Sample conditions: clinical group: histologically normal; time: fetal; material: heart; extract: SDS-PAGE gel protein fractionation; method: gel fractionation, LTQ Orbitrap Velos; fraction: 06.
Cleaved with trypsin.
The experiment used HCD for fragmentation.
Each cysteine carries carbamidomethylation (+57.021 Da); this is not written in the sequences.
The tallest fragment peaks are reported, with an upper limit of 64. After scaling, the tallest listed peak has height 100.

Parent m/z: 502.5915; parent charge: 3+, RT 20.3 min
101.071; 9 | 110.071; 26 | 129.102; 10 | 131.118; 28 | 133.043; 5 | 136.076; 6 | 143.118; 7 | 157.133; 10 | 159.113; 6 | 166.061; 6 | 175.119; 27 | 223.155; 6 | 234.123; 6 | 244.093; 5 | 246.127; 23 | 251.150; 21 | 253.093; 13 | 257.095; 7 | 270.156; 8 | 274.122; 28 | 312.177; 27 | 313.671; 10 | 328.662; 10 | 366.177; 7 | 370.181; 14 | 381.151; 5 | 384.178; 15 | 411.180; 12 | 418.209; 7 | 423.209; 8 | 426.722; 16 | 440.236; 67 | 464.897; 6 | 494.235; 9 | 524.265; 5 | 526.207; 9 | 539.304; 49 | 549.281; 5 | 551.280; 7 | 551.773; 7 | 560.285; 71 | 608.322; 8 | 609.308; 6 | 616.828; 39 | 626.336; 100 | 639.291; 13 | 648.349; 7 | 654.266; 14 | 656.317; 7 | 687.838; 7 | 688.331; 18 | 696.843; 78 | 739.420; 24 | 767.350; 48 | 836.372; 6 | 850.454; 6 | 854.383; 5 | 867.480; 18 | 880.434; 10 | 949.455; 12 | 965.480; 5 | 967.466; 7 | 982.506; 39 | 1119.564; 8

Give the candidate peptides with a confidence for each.
  LCLHDQLSVQHR (confidence 99%)

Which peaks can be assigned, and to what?
626.336 -> y5; 696.843 -> y11(2+); 560.285 -> y9(2+); 440.236 -> y3; 539.304 -> y4; 767.350 -> b6; 982.506 -> y8; 616.828 -> y10(2+); 274.122 -> b2; 175.119 -> y1; 312.177 -> y2; 110.071 -> immonium H; 739.420 -> y6; 246.127 -> a2; 251.150 -> int. LH; 867.480 -> y7; 688.331 -> y11-NH3(2+); 384.178 -> b6(2+); 639.291 -> b5; 253.093 -> int. HD; 949.455 -> b8-H2O; 411.180 -> int. CLH; 313.671 -> y5(2+); 880.434 -> b7; 526.207 -> int. CLHD; 494.235 -> int. LHDQ; 101.071 -> immonium Q; 423.209 -> y3-NH3; 608.322 -> y5-H2O; 270.156 -> y4(2+); 1119.564 -> y9; 551.280 -> y9-H2O(2+); 366.177 -> int. LHD; 967.466 -> b8; 687.838 -> y11-H2O(2+); 551.773 -> y9-NH3(2+); 464.897 -> y11(3+); 850.454 -> y7-NH3; 609.308 -> y5-NH3; 223.155 -> int. LH-CO; 133.043 -> immonium C(cam); 244.093 -> int. DQ; 381.151 -> int. HDQ; 524.265 -> b4; 965.480 -> y8-NH3